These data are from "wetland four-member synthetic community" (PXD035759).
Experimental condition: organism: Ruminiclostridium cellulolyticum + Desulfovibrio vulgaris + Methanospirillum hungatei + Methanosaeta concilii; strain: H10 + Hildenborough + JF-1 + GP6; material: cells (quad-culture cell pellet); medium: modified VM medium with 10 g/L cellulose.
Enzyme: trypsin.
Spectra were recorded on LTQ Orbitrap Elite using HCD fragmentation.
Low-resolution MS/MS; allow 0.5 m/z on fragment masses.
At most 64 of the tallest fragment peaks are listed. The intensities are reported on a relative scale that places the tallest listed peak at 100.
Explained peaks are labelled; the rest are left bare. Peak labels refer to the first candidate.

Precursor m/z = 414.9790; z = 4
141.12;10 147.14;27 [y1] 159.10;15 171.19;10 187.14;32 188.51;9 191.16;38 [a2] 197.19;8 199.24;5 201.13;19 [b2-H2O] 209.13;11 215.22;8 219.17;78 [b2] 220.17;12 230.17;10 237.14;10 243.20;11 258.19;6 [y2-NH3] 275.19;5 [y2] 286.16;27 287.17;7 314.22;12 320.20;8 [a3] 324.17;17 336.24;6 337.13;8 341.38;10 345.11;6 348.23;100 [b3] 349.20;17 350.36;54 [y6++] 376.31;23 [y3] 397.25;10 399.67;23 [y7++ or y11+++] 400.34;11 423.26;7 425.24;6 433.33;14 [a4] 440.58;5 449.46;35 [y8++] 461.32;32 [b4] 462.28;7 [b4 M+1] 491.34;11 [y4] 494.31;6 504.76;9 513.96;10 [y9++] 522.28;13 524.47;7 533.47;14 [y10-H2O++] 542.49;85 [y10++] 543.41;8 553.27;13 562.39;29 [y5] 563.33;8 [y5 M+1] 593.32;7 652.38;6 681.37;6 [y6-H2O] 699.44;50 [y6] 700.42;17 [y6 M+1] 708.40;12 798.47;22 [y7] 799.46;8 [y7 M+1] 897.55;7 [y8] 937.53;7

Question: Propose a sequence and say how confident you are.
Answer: FAELLGEVVHADTKK (99%)

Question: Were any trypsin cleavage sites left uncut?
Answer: The chain stayed uncut after K14, which makes 1.

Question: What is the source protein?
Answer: Rubrerythrin (Ccel_0902, B8I8P1, Ruminiclostridium cellulolyticum), residues 109 to 123.

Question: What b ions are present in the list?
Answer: b2, b3 and b4.